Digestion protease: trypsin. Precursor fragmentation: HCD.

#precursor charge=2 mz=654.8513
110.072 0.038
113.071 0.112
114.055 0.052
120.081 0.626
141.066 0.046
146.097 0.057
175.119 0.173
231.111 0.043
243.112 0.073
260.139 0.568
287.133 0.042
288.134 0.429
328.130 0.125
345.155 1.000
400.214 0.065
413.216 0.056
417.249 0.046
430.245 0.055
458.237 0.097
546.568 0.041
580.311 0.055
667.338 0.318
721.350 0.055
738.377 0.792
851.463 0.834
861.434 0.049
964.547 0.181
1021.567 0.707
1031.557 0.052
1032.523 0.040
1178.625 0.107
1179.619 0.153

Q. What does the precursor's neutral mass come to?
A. M = (m/z − 1.00728) × 2 = 1307.688 Da.

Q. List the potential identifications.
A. {"[Delta:H(2)C(2)]-NFGLIASYLER": "fairly confident"}

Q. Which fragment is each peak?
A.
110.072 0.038 n/a
113.071 0.112 a1
114.055 0.052 n/a
120.081 0.626 F immonium
141.066 0.046 b1
146.097 0.057 n/a
175.119 0.173 y1
231.111 0.043 n/a
243.112 0.073 n/a
260.139 0.568 a2
287.133 0.042 y2-NH3
288.134 0.429 b2
328.130 0.125 b3-NH3
345.155 1.000 b3
400.214 0.065 y3-NH3
413.216 0.056 n/a
417.249 0.046 y3
430.245 0.055 a4
458.237 0.097 b4
546.568 0.041 n/a
580.311 0.055 y4
667.338 0.318 y5
721.350 0.055 y6-NH3
738.377 0.792 y6
851.463 0.834 y7
861.434 0.049 n/a
964.547 0.181 y8
1021.567 0.707 y9
1031.557 0.052 n/a
1032.523 0.040 n/a
1178.625 0.107 n/a
1179.619 0.153 n/a

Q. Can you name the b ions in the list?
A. b1, b2, b3 and b4.

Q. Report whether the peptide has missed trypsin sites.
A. Missed sites: 0.

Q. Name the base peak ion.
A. m/z 345.155 corresponds to b3, i.e. the first 3 residues (NFG), charge 1+.